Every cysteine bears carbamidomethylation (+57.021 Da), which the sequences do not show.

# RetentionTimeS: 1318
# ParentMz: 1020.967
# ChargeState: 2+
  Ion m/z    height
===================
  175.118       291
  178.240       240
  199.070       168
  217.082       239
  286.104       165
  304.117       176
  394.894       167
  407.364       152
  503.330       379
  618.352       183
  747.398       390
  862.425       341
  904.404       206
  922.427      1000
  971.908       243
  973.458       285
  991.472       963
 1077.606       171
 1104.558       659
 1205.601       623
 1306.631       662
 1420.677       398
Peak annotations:
y8: 991.472
y11: 1306.631
y9: 1104.558
y10: 1205.601
y12: 1420.677
y6: 747.398
y4: 503.330
y7: 862.425
y1: 175.118
y8-H2O: 973.458
b2: 217.082
y16-NH3 2+: 904.404
y5: 618.352
b3: 304.117
b2-H2O: 199.070
b3-H2O: 286.104
Best match: ESSESTNTTIEDEDTKVR, confident
Modifications: none
Intensity explained: 76%
Bond coverage: 12 of 17
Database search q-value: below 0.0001
Neutral mass: 2039.919 Da
Residues whose order the peaks leave open: E1-S2, E4-T6, T15-V17

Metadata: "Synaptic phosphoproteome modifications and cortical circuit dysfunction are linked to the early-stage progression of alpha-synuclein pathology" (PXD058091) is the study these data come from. Species sampled: Mus musculus. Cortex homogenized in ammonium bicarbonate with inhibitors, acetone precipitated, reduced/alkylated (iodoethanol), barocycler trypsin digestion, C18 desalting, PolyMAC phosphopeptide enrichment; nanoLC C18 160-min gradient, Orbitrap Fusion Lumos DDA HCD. Conditions of this sample: strain: C57; material: sensorimotor cortex homogenate; treatment: alpha-synuclein preformed fibrils; time: 3 months post-injection; extract: phosphopeptide enrichment (PolyMAC). The digesting enzyme was trypsin. The mass spectrometer used was Orbitrap Fusion Lumos, with HCD as the fragmentation method.